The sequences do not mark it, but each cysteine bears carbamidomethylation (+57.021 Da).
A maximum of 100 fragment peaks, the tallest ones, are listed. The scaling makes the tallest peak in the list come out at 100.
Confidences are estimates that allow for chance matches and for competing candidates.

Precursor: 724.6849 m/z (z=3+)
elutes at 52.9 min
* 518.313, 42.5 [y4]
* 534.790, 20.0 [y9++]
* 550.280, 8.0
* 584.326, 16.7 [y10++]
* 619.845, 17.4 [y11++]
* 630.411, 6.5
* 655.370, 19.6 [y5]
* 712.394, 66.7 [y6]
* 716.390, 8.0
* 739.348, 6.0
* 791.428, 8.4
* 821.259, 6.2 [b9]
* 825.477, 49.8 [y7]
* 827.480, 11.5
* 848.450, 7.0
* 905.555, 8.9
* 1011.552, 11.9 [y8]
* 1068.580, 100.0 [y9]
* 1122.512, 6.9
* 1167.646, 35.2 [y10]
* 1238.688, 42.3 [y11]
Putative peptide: AGSM(+15.99)DNGDGIAVGWLGHPVFR, fairly confident
Modifications: oxidation on M4 | Molecular formula: C95H142N28O29S | Calculated mass: 2171.0218 Da | Explained intensity: 86% | Bond coverage: 9 of 20 | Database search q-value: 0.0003 | Residues whose order the peaks leave open: A1-G9, P18-R21

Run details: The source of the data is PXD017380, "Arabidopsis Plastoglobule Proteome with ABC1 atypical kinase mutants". This one is from Arabidopsis thaliana. Sample details: strain: Col-0; time: 2.5 weeks growth; medium: soil, 16 hour photoperiod. Cleaved with trypsin. Acquisition instrument: Q Exactive.